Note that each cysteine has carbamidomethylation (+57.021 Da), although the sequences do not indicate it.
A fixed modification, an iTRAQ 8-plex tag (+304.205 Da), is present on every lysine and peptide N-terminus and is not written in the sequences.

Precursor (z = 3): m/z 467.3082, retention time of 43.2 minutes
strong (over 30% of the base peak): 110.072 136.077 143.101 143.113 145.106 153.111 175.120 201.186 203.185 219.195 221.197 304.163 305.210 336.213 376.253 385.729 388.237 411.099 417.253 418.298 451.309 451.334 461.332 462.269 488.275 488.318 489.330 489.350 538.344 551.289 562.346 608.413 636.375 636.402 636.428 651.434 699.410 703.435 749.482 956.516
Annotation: 489.330 is b2, 636.402 is b3, 376.253 is b1, 538.344 is y2, 749.482 is b4, 451.309 is y1, 608.413 is a3, 305.210 is cleaved tag, 651.434 is y3, 461.332 is a2
Top candidate: ALFLLSK
Assignment confidence: 0.99
Other candidates: none in contention
Modifications: only the fixed ones
Elemental formula: C53[13C]14H114N14[15N]2O15
Monoisotopic mass: 1398.9060 Da
Precursor mass error: -2.3 ppm
Explained intensity: 30%
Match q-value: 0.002
Protein: MAU2 chromatid cohesion factor homolog (MAU2, A0ABI8AT44)
Measured neutral mass: 1398.903 Da

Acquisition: Organism(s): Felis catus. Sample conditions: time: 7 days post-infection. Protease for the digest: trypsin. Instrument of acquisition: TripleTOF 5600.